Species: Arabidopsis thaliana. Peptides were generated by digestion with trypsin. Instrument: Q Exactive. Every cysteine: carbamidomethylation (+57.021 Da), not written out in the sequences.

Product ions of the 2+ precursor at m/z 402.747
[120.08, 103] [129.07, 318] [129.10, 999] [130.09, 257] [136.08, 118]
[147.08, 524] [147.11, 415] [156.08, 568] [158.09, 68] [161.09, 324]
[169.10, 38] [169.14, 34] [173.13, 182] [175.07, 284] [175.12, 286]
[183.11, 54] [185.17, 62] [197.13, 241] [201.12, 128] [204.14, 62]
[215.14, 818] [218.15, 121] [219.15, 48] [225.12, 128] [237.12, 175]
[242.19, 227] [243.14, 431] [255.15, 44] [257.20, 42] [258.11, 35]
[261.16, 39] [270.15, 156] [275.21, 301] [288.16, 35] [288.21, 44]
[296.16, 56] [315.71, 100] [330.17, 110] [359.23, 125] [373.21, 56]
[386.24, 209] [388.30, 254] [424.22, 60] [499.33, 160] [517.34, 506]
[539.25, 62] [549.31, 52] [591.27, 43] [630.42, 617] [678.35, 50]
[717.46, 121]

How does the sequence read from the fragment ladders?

The 2+ precursor ion, m/z 402.747, has neutral mass 803.479 Da.

From a start of water plus a proton (19.018), the y ions read from the C-terminal end:
y1 147.11: +128.09 = K
y2 275.21: +128.10 = K
y3 388.30: +113.09 = L/I
y4 517.34: +129.04 = E
y5 630.42: +113.08 = L/I
y6 717.46: +87.04 = S
What remains between the final y ion and the whole peptide (MH+)? 87.03 = S

b-ion ladder, read starting at the N-terminus, from a single proton (1.007):
b2 175.07: +174.06 = a gap consistent with S + S
b3 288.16: +113.09 = L/I

The matching sequence is SSLEIKK, which has a calculated mass of 803.475 Da. The masses do not tell L from I, so that choice is not read from the ladders.

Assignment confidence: confident
Peaks accounted for: y1 (147.11); y2 (275.21); y3 (388.30); y4 (517.34); y5 (630.42); y5²⁺ (315.71); y6 (717.46); y6²⁺ (359.23); b2 (175.07); b3 (288.16); y1-H2O (129.10); y1-NH3 (130.09); y2-H2O (257.20); y4-H2O (499.33); b3-H2O (270.15); a2 (147.08); SLE internal (330.17)